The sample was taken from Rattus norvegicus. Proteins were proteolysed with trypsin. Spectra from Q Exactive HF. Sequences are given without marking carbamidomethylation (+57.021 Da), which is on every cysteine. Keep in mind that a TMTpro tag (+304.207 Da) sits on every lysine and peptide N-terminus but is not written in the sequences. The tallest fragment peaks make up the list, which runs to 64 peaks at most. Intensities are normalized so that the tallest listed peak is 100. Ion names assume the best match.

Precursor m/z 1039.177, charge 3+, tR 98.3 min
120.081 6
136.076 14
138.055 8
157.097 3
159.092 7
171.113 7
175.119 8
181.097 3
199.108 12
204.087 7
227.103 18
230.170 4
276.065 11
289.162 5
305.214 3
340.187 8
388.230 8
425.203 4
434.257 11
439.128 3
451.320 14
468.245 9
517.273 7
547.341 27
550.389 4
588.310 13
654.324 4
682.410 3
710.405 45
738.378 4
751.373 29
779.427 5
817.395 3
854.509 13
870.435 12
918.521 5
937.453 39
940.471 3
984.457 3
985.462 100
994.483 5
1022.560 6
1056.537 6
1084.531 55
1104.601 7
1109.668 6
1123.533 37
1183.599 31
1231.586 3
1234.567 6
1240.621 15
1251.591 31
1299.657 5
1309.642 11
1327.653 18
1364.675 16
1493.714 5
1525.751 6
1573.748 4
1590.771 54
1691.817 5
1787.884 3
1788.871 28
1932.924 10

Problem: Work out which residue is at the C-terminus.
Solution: Residue: arginine (R).

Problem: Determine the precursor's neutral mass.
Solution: Evaluating 3 × (m/z − 1.00728) gives 3114.509 Da.

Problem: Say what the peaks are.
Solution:
- y1, 175.119
- y2, 289.162
- y3, 388.230
- y4, 517.273
- y5, 588.310
- y6, 751.373
- y7, 937.453
- y8, 1123.533
- y9, 1251.591
- y10, 1364.675
- y11, 1493.714
- y12, 1590.771
- y13, 1691.817
- y14, 1788.871
- y16, 1932.924
- b1, 434.257
- b2, 547.341
- b3, 710.405
- b4, 870.435
- b5, 985.462
- b6, 1084.531
- b7, 1183.599
- b8, 1240.621
- b9, 1327.653
- b11, 1525.751
- y9-NH3, 1234.567
- y12-NH3, 1573.748
- b9-H2O, 1309.642
- a3, 682.410
- a6, 1056.537
- a9, 1299.657
- internal VG, 157.097
- internal PT-CO, 171.113
- internal PT-H2O, 181.097
- internal PT, 199.108
- internal PE, 227.103
- internal CD, 276.065
- internal PEI, 340.187
- internal PTPE, 425.203
- internal YCD, 439.128
- internal PEIQ, 468.245
- internal PEIQW, 654.324
- Y immonium, 136.076
- W immonium, 159.092
- cleaved tag, 305.214

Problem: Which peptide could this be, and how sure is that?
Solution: ELYCDVVGSPTPEIQWWYAEVNR
Confidence: 0.99

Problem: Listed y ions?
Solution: y1, y2, y3, y4, y5, y6, y7, y8, y9, y10, y11, y12, y13, y14 and y16.